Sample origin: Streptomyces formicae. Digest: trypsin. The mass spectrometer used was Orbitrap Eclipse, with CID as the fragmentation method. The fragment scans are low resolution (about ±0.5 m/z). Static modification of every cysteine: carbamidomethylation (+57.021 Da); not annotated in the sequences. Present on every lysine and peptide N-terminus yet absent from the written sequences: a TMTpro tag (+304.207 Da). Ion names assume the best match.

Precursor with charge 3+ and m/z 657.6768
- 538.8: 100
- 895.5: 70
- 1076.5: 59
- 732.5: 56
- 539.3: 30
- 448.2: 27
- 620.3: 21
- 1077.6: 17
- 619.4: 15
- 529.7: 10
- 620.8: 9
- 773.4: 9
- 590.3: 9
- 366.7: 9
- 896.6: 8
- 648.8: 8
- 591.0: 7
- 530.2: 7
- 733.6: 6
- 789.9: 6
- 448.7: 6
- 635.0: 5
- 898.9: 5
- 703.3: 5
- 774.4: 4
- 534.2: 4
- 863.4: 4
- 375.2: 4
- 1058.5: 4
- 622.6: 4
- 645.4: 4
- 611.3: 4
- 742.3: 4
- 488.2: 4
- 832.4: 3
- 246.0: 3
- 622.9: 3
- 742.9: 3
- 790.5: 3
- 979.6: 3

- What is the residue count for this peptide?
  15 amino acid residues.

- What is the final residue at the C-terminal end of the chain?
  R, arginine.

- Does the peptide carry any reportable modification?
  No modification to report.

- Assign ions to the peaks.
  - 366.7: b5(2+)
- 375.2: y3
- 448.2: b6(2+)
- 488.2: y4
- 529.7: y9-H2O(2+)
- 538.8: y9(2+)
- 611.3: y10-H2O(2+)
- 619.4: b4
- 620.3: y10(2+)
- 635.0: b9(2+)
- 703.3: y6
- 732.5: b5
- 832.4: y7
- 863.4: b13(2+)
- 895.5: b6
- 896.6: b6+i
- 898.9: b14(2+)
- 979.6: y8
- 1076.5: y9
- 1077.6: y9+i

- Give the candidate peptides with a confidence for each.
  {"DAAGLYPFENTLEAR": 0.99}